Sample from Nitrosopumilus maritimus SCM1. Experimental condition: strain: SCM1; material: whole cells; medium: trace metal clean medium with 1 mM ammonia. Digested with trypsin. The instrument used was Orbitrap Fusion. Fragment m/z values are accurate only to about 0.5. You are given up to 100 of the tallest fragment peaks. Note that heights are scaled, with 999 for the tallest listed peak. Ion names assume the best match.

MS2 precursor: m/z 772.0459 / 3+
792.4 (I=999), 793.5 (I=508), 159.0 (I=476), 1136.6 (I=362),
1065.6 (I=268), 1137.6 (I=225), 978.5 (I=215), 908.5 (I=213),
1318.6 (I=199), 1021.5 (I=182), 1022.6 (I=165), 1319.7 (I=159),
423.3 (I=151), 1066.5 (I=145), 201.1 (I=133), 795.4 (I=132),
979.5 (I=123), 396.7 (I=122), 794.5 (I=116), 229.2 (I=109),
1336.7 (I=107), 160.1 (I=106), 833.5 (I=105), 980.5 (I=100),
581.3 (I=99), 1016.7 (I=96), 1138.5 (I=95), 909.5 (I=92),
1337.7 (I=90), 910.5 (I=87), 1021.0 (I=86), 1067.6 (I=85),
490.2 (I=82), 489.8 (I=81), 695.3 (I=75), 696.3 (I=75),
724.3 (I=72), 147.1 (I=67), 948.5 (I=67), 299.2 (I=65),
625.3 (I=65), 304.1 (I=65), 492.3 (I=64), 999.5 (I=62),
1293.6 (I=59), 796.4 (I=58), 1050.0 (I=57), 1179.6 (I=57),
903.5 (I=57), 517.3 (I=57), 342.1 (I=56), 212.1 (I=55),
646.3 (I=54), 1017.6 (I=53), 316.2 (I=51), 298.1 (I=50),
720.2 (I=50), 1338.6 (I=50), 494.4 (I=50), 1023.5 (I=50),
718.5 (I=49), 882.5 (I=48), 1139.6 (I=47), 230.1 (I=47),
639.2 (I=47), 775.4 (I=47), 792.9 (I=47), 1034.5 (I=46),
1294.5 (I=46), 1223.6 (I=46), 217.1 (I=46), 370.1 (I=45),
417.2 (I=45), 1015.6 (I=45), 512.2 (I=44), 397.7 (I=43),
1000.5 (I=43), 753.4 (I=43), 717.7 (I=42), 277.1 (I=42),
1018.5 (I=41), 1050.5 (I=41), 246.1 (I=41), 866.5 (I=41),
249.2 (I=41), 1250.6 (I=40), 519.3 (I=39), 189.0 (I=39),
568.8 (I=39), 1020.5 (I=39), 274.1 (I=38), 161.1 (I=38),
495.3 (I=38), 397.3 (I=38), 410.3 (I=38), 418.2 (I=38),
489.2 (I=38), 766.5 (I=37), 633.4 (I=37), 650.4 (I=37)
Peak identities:
* 147.1 = y(1)
* 423.3 = y(3)
* 494.4 = y(4)
* 581.3 = y(5)
* 695.3 = y(6)
* 792.4 = y(7)
* 396.7 = y(7)++
* 978.5 = y(8)
* 489.8 = y(8)++
* 1065.6 = y(9)
* 1293.6 = y(11)
* 189.0 = b(2)
* 304.1 = b(3)
* 201.1 = b(4)++
* 625.3 = b(6)
* 724.3 = b(7)
* 795.4 = b(8)
* 908.5 = b(9)
* 1021.5 = b(10)
* 1136.6 = b(11)
* 568.8 = b(11)++
* 1336.7 = b(13)
* 775.4 = y(7)-NH3
* 1318.6 = b(13)-H2O
* 159.0 = W immonium
* 796.4 = b(8) M+1
* 909.5 = b(9) M+1
* 979.5 = y(8) M+1
* 1066.5 = y(9) M+1
* 1137.6 = b(11) M+1
* 1294.5 = y(11) M+1
* 1319.7 = b(13)-H2O M+1
* 1337.7 = b(13) M+1
Possible identities:
#1 GMDPSHVALIDISWPNSAFEK	confident
Mods: none | Chemical formula: C104H156N26O32S | Explained intensity: 55% | Backbone bonds with an ion: 17 of 20 | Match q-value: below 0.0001 | From protein: DNA polymerase sliding clamp (pcn, A9A2X4) | Measured neutral mass: 2313.116 Da